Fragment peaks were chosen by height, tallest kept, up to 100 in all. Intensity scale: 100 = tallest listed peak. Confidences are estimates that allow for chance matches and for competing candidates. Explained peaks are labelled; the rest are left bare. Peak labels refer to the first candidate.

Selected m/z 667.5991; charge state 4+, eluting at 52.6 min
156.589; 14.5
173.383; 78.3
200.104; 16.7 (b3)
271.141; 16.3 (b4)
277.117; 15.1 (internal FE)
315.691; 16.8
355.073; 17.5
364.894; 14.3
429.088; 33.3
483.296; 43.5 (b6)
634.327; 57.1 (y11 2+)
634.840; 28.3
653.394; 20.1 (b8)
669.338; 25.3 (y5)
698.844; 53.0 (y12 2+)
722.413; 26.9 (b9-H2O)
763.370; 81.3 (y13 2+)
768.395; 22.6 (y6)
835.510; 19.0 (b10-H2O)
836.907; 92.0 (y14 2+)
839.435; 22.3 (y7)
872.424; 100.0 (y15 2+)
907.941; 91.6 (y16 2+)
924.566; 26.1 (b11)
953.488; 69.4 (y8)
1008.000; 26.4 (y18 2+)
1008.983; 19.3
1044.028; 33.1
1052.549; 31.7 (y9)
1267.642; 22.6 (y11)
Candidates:
1) AGAALVVASLAAFEESQVNAVDHIER, probability 0.99
Precursor error: +0.3 ppm | Cleavages seen: 15 of 25 | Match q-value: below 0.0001 | Protein's organism: Ferrimicrobium acidiphilum | Precursor neutral mass: 2666.367 Da

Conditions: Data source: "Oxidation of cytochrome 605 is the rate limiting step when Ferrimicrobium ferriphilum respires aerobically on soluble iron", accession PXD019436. Taxon: Ferrimicrobium acidiphilum DSM 19497. Experimental condition: strain: DSM 19497; material: cells. Proteins were subjected to digestion with trypsin. The mass spectrometer used was Orbitrap Fusion, with HCD as the fragmentation method.